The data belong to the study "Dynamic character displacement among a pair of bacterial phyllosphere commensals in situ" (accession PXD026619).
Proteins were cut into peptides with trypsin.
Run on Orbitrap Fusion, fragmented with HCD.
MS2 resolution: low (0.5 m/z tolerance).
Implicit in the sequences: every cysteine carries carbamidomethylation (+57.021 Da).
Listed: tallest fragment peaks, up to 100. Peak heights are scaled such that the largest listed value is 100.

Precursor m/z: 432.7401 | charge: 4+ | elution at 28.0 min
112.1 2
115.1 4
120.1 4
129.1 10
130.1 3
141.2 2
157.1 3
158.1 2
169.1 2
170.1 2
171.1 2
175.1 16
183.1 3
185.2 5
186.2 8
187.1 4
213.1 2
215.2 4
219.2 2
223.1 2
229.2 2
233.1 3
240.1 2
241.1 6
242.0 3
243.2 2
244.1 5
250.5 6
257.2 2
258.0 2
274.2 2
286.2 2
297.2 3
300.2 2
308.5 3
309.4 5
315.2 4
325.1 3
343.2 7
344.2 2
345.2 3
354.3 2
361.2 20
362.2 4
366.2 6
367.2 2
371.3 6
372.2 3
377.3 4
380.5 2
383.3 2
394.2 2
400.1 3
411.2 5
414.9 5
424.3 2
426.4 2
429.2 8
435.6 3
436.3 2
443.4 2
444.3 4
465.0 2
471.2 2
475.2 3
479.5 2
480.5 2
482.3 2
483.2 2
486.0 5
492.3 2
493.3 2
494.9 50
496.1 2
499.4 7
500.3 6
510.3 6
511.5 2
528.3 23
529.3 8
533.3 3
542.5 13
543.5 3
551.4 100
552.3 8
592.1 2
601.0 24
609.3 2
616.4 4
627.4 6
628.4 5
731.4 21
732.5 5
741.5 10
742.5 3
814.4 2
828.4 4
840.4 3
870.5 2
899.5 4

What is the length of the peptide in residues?
Residues: 17.

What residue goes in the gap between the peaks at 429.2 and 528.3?
Gap 99.1: valine (V), residue mass 99.1.

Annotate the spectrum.
y1 175.1 | b2 186.2 | b4 300.2 | y3-18 343.2 | y3 361.2 | y3 M+1 362.2 | b5-18 411.2 | b5 429.2 | y9^2+ 494.9 | b6 528.3 | b6 M+1 529.3 | y5 533.3 | y10-18^2+ 542.5 | y10^2+ 551.4 | y11^2+ 601.0 | b7 627.4 | y7 731.4 | y7 M+1 732.5

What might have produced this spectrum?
{"GKGGEVVLTRPTGDSVR": "99%"}

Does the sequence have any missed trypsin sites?
Cleavage was missed after K2, for a total of 1.

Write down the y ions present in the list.
y1, y3, y5, y7, y9, y10 and y11.